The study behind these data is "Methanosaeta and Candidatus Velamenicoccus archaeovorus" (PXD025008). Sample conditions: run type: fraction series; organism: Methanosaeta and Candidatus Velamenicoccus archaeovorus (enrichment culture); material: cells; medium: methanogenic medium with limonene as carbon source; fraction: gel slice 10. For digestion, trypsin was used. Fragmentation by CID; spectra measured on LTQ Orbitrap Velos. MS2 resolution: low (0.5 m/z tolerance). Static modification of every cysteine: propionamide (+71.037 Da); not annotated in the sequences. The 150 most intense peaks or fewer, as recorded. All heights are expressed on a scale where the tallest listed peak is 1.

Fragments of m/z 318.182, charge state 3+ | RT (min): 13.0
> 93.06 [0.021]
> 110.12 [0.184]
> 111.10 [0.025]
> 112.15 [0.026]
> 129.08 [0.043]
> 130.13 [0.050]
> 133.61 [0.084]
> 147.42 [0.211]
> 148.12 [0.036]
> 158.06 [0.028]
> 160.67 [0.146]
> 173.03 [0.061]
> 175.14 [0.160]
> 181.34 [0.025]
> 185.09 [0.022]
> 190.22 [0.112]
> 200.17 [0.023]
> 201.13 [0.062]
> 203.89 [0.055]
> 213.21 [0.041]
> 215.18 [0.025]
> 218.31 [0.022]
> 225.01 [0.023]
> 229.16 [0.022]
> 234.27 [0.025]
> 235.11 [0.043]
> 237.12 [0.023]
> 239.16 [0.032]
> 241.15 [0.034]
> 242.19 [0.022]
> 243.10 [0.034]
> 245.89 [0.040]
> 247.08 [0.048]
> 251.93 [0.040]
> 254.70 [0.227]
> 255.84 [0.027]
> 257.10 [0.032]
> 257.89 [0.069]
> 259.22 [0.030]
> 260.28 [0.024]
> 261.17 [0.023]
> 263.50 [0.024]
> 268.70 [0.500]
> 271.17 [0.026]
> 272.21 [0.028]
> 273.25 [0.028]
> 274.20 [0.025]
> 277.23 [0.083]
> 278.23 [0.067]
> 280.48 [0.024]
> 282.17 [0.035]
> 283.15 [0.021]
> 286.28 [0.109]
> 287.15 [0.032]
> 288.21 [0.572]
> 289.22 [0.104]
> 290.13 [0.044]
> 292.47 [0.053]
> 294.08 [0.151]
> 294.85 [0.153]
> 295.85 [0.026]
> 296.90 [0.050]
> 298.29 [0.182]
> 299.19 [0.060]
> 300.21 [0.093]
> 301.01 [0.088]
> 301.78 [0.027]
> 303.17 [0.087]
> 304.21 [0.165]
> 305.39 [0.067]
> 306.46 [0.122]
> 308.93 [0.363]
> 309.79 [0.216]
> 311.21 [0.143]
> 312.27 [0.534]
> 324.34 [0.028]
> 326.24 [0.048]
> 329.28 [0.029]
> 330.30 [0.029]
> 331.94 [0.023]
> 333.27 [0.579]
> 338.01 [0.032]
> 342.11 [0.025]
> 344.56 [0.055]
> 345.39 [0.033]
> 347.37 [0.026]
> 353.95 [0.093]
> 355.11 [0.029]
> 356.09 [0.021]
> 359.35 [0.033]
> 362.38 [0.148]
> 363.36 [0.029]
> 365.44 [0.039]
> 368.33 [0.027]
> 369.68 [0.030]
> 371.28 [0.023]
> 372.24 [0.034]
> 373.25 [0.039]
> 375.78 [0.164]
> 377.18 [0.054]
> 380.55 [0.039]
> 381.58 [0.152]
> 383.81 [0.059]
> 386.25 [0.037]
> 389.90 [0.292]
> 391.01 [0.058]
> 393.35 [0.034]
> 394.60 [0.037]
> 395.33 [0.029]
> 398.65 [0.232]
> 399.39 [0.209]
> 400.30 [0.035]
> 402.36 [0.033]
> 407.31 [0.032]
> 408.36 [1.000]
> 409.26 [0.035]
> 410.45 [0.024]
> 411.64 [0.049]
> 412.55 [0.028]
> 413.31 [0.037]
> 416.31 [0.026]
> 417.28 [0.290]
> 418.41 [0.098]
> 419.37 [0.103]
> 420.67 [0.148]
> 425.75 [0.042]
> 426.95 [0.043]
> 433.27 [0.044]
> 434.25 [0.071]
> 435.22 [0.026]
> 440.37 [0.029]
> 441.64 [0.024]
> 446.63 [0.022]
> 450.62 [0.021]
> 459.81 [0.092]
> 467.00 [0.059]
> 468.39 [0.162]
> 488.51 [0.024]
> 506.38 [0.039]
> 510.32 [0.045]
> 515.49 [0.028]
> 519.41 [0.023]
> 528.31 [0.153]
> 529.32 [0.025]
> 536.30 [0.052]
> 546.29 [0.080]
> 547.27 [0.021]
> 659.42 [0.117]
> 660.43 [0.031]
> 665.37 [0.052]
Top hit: HRIEELR
Certainty: very strong, 99%
PTMs: none
Formula: C40H69N15O12
Calculated monoisotopic mass: 951.5250 Da
Bonds covered: 6 of 6
Observed mass: 951.524 Da
Ion assignments: 110.12 [immonium H]; 175.14 [y1]; 268.70 [b4(2+)]; 277.23 [b2-NH3]; 288.21 [y2]; 294.08 [b2]; 312.27 [parent-H2O(3+)]; 333.27 [b5(2+)]; 389.90 [b6(2+)]; 408.36 [y6(2+)]; 417.28 [y3]; 418.41 [y3 isotope]; 536.30 [b4]; 546.29 [y4]; 547.27 [y4 isotope]; 659.42 [y5]; 660.43 [y5 isotope]; 665.37 [b5]